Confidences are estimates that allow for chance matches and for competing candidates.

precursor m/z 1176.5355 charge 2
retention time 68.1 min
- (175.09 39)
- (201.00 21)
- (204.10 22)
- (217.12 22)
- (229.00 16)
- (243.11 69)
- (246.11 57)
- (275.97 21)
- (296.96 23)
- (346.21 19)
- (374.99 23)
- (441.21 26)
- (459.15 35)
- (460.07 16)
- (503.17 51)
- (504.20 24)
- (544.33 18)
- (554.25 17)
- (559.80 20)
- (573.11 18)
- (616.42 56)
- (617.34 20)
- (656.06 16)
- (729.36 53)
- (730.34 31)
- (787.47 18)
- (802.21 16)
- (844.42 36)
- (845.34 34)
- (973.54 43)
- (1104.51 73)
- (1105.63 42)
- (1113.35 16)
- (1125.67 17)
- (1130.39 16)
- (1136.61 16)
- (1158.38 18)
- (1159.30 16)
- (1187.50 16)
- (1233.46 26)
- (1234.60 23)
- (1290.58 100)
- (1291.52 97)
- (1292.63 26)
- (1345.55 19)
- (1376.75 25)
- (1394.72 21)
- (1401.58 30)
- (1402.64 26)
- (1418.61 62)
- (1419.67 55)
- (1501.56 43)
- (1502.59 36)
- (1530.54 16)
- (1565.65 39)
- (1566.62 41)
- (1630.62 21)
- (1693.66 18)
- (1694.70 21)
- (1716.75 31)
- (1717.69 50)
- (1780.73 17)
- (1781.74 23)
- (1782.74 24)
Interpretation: LETDISQM[+15.9949]QGEMEDILQEAR (99%)
Mods: oxidation on M8
Elemental formula: C95H158N26O39S2
Calculated mass: 2351.0621 Da
Precursor mass error: -2.4 ppm
Intensity explained: 64%
Bond coverage: 16 of 19
Protein: Myosin-2 (MYH2, Q9UKX2)
Protein positions: 1736-1755
Species: Homo sapiens
Order not shown by the fragments: L1-E2, T3-D4, Q17-E18
Annotation: y1 175.09, y2-NH3 229.00, b2 243.11, y2 246.11, b4-H2O 441.21, b4 459.15, y4 503.17, a5 544.33, b5-H2O 554.25, y5 616.42, y5 13C 617.34, y6 729.36, y6 13C 730.34, b7 787.47, y7 844.42, y8 973.54, y9 1104.51, y9 13C 1105.63, y10 1233.46, y10 13C 1234.60, y11 1290.58, y11 13C 1291.52, y12-NH3 1401.58, y12-NH3 13C 1402.64, y12 1418.61, y12 13C 1419.67, y13 1565.65, y13 13C 1566.62, y14 1693.66, y14 13C 1694.70, y15 1780.73, y15 13C 1781.74

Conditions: Sample origin: Homo sapiens. The sample: material: skeletal muscle biopsy; clinical group: healthy (no neuromuscular disorder); extract: whole tissue protein lysate, tryptic digest. Proteolysis was carried out with trypsin. Instrument and fragmentation method: Orbitrap Fusion Lumos, HCD. Fragment tolerance: 0.5 m/z.